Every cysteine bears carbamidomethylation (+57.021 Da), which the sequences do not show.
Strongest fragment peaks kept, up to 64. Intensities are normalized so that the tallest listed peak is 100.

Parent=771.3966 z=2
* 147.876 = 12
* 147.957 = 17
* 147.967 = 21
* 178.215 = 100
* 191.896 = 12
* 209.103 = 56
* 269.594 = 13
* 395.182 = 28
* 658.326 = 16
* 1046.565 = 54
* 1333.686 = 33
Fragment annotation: 209.103 -> b2, 395.182 -> b3, 1046.565 -> y8, 1333.686 -> y10
Possible sequences:
1. AHWTPFEGQK[GG]VK, probability 0.85
2. AHWTPFEGQKVK[GG], probability 0.05
Modifications: a diglycine remnant of ubiquitin on K10
Calculated monoisotopic mass: 1540.7787 Da
Precursor error: -0.0 ppm
Bonds covered: 3 of 11
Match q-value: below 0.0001
From protein: Multifunctional protein CAD (CAD, P27708)
Residues: 1769-1780
Measured neutral mass: 1540.779 Da
Stretches of unproven order: A1-H2, P5-K12

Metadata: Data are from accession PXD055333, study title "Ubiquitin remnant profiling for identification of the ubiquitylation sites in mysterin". The biological source of the sample is Homo sapiens. The proteins were cleaved with trypsin. Precursors were fragmented using HCD; instrument: Orbitrap Fusion Lumos.